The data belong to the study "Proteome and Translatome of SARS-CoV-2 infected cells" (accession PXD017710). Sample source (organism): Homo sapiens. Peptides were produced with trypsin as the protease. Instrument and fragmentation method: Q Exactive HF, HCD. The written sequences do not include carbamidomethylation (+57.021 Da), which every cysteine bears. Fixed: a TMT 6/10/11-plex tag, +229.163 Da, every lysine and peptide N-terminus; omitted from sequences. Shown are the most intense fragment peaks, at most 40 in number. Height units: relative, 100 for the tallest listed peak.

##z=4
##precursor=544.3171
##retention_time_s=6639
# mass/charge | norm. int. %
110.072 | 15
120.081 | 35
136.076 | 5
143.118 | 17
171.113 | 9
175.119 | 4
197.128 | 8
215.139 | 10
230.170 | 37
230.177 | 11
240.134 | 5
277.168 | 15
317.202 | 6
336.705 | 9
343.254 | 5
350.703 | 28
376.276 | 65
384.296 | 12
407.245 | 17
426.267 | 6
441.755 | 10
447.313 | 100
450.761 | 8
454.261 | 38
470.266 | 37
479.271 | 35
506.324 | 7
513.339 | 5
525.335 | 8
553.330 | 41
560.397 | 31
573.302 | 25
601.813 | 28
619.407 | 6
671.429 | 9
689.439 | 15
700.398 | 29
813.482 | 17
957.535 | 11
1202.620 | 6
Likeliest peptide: SHVFLSGMGGLGLEIAK
Est. probability: 0.99
Elemental formula: C93[13C]8H166N22[15N]2O26S | Precursor mass error: +2.7 ppm | Matched intensity: 90% | Bond coverage: 13 of 16 | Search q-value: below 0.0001 | Protein match: Ubiquitin-like modifier-activating enzyme 6 (UBA6, A0AVT1) | Position in protein: 62-78 | Species: Homo sapiens | Measured neutral mass: 2173.239 Da | Stretches of unproven order: M8-G9, L11-L13
Fragment ions: 376.276 y1; 447.313 y2; 560.397 y3; 689.439 y4; 317.202 b1; 454.261 b2; 553.330 b3; 277.168 b3++; 700.398 b4; 350.703 b4++; 813.482 b5; 407.245 b5++; 450.761 b6++; 957.535 b7; 479.271 b7++; 573.302 b9++; 1202.620 b10; 601.813 b10++; 671.429 y4-H2O; 506.324 y8-H2O++; 441.755 b6-H2O++; 470.266 b7-H2O++; 426.267 a2; 525.335 a3; 143.118 internal-GL-CO; 171.113 internal-GL; 110.072 imm. H; 120.081 imm. F; 230.170 whole tag